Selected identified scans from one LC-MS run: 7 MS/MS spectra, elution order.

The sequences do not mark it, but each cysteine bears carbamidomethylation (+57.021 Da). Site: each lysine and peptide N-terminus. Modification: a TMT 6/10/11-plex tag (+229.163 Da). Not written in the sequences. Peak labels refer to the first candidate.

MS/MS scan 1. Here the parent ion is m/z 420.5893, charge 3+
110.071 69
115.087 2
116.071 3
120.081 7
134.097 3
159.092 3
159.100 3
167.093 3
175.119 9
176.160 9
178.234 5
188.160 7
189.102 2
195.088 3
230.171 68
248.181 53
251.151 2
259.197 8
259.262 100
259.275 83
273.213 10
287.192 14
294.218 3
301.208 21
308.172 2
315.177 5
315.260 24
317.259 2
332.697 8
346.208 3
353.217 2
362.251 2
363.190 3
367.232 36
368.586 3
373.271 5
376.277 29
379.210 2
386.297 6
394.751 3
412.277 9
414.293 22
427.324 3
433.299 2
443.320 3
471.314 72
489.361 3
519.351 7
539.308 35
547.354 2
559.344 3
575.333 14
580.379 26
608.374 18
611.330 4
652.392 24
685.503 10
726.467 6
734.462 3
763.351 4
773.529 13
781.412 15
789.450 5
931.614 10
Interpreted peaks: 376.28: y1 +K, 539.31: y2 +M(+31.99), 652.39: y3 +L, 789.45: y4 +H, 301.21: b1 +A, 414.29: b2 +L, 471.31: b3 +G, 608.37: b4 +H, 273.21: a1, 386.30: a2, 443.32: a3, 580.38: a4, 308.17: int(LGH), 110.07: immonium H, 230.17: intact tag
Peptide: ALGHLM(+31.99)K (probable)
Explained intensity: 44%
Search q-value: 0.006
Protein match: Uncharacterized protein YitL (yitL, O06747)
Observed mass: 1258.746 Da

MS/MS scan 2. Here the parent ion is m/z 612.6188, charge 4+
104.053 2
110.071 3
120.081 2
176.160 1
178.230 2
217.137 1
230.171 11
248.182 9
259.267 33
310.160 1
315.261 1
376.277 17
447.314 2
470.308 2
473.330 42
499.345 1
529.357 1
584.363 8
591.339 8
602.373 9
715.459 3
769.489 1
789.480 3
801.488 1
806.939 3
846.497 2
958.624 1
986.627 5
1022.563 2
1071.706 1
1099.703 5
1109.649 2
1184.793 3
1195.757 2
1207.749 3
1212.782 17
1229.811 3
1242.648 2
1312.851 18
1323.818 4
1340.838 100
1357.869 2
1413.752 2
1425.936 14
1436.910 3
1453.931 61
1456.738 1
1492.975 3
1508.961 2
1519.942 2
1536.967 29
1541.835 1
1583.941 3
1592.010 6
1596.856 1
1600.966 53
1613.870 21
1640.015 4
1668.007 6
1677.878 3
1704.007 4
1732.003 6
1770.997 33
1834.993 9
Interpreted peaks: 376.28: y1 +K, 473.33: y2 +P, 602.37: y3 +E, 715.46: y4 +I, 846.50: y5 +M, 986.63: b4, 1099.70: b5 +I, 1212.78: b6 +L, 1340.84: b7 +Q, 1453.93: b8 +L, 1600.97: b9 +M(+15.99), 1732.00: b10 +M, 584.36: y3-H2O, 1195.76: b6-NH3, 1323.82: b7-NH3, 1436.91: b8-NH3, 1536.97: b9-CH4SO, 1583.94: b9-NH3, 1668.01: b10-CH4SO, 958.62: a4, 1071.71: a5, 1184.79: a6, 1312.85: a7, 1425.94: a8, 1704.01: a10, 104.05: immonium M, 230.17: intact tag
Peptide: KRNEILQLM(+15.99)MIEPK isolated at M+1 (probable); else KRNEILQLMM(+15.99)IEPK isolated at M+1 (outside chance)
Too few site-determining ions to place the modification firmly.
Explained intensity: 70%
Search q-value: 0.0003
Protein match: Vegetative protein 296 (sufC, P80866)
Observed mass: 2446.446 Da (M+1 peak)

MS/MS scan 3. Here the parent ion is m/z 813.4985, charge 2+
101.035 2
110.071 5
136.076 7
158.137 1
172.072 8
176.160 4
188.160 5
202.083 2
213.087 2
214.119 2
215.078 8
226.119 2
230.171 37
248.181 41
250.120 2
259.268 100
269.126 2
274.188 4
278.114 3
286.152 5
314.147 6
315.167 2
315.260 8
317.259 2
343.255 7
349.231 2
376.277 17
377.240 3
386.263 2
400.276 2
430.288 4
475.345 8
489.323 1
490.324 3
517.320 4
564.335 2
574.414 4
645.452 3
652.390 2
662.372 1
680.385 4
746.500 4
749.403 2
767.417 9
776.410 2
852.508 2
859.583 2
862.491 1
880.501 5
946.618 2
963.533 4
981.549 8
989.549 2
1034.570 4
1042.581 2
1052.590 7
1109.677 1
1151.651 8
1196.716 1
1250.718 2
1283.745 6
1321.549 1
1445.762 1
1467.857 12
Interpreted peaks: 376.28: y1 +K, 475.35: y2 +V, 574.41: y3 +V, 645.45: y4 +A, 746.50: y5 +T, 859.58: y6 +L, 946.62: y7 +S, 1109.68: y8 +Y, 1196.72: y9 +S, 1283.75: y10 +S, 343.26: b1 +I, 430.29: b2 +S, 517.32: b3 +S, 680.39: b4 +Y, 767.42: b5 +S, 880.50: b6 +L, 981.55: b7 +T, 1052.59: b8 +A, 1151.65: b9 +V, 1250.72: b10 +V, 662.37: b4-H2O, 749.40: b5-H2O, 862.49: b6-H2O, 963.53: b7-H2O, 1034.57: b8-H2O, 315.26: a1, 489.32: a3, 652.39: a4, 852.51: a6, 136.08: immonium Y, 230.17: intact tag
Peptide: ISSYSLTAVVK (secure)
Explained intensity: 42%
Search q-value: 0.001
Protein match: Enoyl-[acyl-carrier-protein] reductase [NADH] FabI (fabI, P54616)
Observed mass: 1624.982 Da

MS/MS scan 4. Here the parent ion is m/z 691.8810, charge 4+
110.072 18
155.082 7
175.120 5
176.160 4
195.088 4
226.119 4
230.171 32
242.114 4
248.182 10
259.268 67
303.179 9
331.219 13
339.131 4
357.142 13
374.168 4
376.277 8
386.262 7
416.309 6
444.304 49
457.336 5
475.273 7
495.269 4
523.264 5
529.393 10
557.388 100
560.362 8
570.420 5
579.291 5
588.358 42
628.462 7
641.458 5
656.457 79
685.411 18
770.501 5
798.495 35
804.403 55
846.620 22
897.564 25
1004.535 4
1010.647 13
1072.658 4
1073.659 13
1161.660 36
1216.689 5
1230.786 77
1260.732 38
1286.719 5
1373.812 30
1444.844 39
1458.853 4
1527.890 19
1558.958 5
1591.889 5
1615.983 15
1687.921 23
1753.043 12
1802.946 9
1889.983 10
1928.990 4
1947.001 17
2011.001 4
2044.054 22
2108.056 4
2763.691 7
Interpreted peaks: 175.12: y1 +R, 303.18: y3 +AG, 579.29: y5 +FE, 804.40: y7 +PQ, 1161.66: y8 +K, 1260.73: y9 +V, 1373.81: y10 +L, 1444.84: y11 +A, 1591.89: y12 +M(+15.99), 2011.00: y16, 2108.06: y17 +P, 331.22: b1 +T, 444.30: b2 +L, 557.39: b3 +L, 656.46: b4 +V, 897.56: b7 +PGS, 1527.89: y12-CH4SO, 1687.92: y13-CH4SO, 1802.95: y14-CH4SO, 1889.98: y15-CH4SO, 1947.00: y16-CH4SO, 2044.05: y17-CH4SO, 416.31: a2, 529.39: a3, 628.46: a4, 155.08: int(PG), 226.12: int(PQ), 242.11: int(PGS), 357.14: int(PGSD), 457.34: int(VK), 570.42: int(LVK), 641.46: int(ALVK), 230.17: intact tag
Peptide: TLLVPGSDCM(+15.99)ALVKPQFEAGR isolated at M+1 (secure)
Explained intensity: 61%
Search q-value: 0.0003
Protein match: Putative rRNA methyltransferase YqxC (yqxC, P19672)
Observed mass: 2763.495 Da (M+1 peak)

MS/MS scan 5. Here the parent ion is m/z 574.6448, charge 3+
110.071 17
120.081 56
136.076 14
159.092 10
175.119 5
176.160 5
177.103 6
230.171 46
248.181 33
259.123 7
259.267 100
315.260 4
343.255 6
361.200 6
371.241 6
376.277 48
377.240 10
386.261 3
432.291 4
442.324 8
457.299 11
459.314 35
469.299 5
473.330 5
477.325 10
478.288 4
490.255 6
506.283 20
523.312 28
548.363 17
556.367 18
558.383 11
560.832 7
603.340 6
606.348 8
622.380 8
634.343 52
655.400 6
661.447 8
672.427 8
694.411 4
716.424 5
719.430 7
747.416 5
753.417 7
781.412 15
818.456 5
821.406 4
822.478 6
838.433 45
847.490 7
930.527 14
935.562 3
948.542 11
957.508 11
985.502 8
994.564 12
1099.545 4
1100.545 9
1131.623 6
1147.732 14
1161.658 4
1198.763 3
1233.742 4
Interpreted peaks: 376.28: y1 +K, 523.31: y2 +M(+15.99), 622.38: y3 +V, 377.24: b1 +F, 506.28: b2 +E, 634.34: b3 +Q, 781.41: b4 +F, 838.43: b5 +G, 985.50: b6 +F, 1099.55: b7 +N, 459.31: y2-CH4SO, 558.38: y3-CH4SO, 672.43: y4-CH4SO, 821.41: b5-NH3, 478.29: a2, 606.35: a3, 753.42: a4, 957.51: a6, 120.08: immonium F, 230.17: intact tag, 1100.55: b7 13C
Peptide: FEQFGFNVM(+15.99)K isolated at M+1 (secure)
Explained intensity: 50%
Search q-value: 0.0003
Protein match: Uncharacterized protein YpiP (ypiP, P54171)
Observed mass: 1720.913 Da (M+1 peak)

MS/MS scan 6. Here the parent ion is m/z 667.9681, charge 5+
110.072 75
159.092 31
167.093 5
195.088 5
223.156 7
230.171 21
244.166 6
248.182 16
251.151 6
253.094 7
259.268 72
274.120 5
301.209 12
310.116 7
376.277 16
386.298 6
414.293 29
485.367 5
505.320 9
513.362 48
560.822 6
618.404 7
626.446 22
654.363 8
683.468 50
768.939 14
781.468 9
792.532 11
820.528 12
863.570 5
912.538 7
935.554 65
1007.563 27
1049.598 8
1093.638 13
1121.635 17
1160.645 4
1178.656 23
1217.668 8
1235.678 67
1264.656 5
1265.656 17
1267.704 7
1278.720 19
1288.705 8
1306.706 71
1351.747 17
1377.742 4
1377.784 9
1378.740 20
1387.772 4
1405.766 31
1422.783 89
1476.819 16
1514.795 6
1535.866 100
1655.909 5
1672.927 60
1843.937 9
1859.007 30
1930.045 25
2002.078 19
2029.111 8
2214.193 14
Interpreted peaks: 376.28: y1 +K, 505.32: y2 +E, 618.40: y3 +L, 781.47: y4 +Y, 1007.56: y6 +PE, 1351.75: y9 +STR, 1422.78: y10 +A, 1535.87: y11 +L, 1672.93: y12 +H, 1859.01: y13 +W, 1930.05: y14 +A, 2029.11: y15 +V, 2214.19: y18 +GGA, 301.21: b1 +A, 414.29: b2 +I, 513.36: b3 +V, 626.45: b4 +I, 683.47: b5 +G, 820.53: b6 +H, 935.55: b7 +D, 1121.64: b8 +W, 1178.66: b9 +G, 1235.68: b10 +G, 1306.71: b11 +A, 1476.82: b13 +VA, 1655.91: y12-NH3, 1160.65: b9-H2O, 1217.67: b10-H2O, 1288.71: b11-H2O, 1387.77: b12-H2O, 386.30: a2, 485.37: a3, 792.53: a6, 1093.64: a8, 1278.72: a11, 167.09: int(GH-CO), 195.09: int(GH), 223.16: int(HL-CO), 251.15: int(HL), 253.09: int(HD), 310.12: int(GHD), 110.07: immonium H, 159.09: immonium W, 230.17: intact tag
Peptide: AIVIGHDWGGAVAWHLASTRPEYLEK isolated at M+1 (secure)
Explained intensity: 80%
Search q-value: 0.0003
Protein match: AB hydrolase superfamily protein YfhM (yfhM, O31581)
Observed mass: 3334.804 Da (M+1 peak)

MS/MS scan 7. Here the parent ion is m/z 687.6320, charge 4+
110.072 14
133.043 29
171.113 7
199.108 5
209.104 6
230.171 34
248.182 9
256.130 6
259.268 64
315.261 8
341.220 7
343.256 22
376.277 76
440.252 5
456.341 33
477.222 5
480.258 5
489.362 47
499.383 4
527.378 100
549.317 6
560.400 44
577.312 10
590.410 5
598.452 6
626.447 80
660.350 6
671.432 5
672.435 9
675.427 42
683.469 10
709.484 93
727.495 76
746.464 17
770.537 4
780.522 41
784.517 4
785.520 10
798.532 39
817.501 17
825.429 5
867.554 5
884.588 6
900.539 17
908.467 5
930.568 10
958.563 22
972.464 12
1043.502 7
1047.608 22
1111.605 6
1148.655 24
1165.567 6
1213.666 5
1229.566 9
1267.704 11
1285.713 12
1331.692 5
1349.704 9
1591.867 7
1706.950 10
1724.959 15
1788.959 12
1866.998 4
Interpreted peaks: 376.28: y1 +K, 489.36: y2 +L, 560.40: y3 +A, 675.43: y4 +D, 746.46: y5 +A, 817.50: y6 +A, 1111.61: y8 +FM(+15.99), 1349.70: y10 +HT, 1788.96: y15, 343.26: b1 +I, 456.34: b2 +L, 527.38: b3 +A, 626.45: b4 +V, 727.50: b5 +T, 798.53: b6 +A, 958.56: b7 +C, 900.54: y7-CH4SO, 1047.61: y8-CH4SO, 1148.66: y9-CH4SO, 1285.71: y10-CH4SO, 1331.69: y10-H2O, 1724.96: y15-CH4SO, 709.48: b5-H2O, 780.52: b6-H2O, 315.26: a1, 499.38: a3, 598.45: a4, 770.54: a6, 930.57: a7, 171.11: int(AV), 199.11: int(PT), 209.10: int(AH), 256.13: int(PTG), 440.25: int(PTGIA), 577.31: int(PTGIAH), 110.07: immonium H, 133.04: immonium C(cam), 230.17: intact tag
Peptide: ILAVTACPTGIAHTFM(+15.99)AADALK isolated at M+1 (secure)
Explained intensity: 81%
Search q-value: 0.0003
Protein match: PTS system fructose-specific EIIABC component (fruA, P71012)
Observed mass: 2746.499 Da (M+1 peak)

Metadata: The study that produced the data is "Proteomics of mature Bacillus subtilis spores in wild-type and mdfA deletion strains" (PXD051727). Species sampled: Bacillus subtilis PY79. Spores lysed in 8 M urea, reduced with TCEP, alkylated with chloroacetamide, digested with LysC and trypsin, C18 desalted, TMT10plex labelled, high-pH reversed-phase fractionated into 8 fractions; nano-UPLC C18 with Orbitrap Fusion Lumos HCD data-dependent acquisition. Protease: trypsin.